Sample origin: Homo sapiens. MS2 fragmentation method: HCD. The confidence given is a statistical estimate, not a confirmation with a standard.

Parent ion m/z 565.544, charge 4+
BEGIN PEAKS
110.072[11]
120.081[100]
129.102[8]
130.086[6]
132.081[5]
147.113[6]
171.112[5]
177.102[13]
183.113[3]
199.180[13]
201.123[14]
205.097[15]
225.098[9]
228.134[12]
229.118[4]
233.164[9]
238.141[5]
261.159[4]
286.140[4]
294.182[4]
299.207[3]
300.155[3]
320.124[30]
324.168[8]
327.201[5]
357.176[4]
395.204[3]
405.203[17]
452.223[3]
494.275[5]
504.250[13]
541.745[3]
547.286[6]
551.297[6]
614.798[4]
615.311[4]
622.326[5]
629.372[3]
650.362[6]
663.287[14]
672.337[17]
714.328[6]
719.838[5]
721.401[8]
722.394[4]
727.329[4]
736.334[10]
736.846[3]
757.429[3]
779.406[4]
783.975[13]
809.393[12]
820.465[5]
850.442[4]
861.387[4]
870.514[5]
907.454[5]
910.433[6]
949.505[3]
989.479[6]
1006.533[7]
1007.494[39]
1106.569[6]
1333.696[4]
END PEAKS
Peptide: FGDIAVSHVGAVVPTHGFSSFK [firm, 99%]
Modified residues: none; Calculated monoisotopic mass: 2258.1484 Da; Share of listed intensity explained: 67%; Bonds covered: 12 of 21; Protein: Soluble calcium-activated nucleotidase 1 (CANT1, Q8WVQ1); Precursor neutral mass: 2258.147 Da; Order not fixed by the main ion series: F1-G2, I4-A5, V6-V9, G10-V12, F18-S20
What each peak is:
120.081,F immonium
1007.494,y(9)
320.124,b(3)
405.203,y(7)²⁺
672.337,y(6)
205.097,b(2)
201.123,internal DI-CO
504.250,b(5)
177.102,a(2)
809.393,y(7)
228.134,internal VGA
110.072,H immonium
225.098,internal SH
324.168,internal VSH
129.102,y(1)-H2O
989.479,y(9)-H2O
147.113,y(1)
910.433,y(8)
130.086,y(1)-NH3
1106.569,y(10)
327.201,internal VGAV
171.112,internal AV
229.118,internal DI
286.140,internal GDI
357.176,internal GDIA
615.311,y(5)
294.182,y(2)
1333.696,y(13)
300.155,internal DIA
395.204,internal AVSH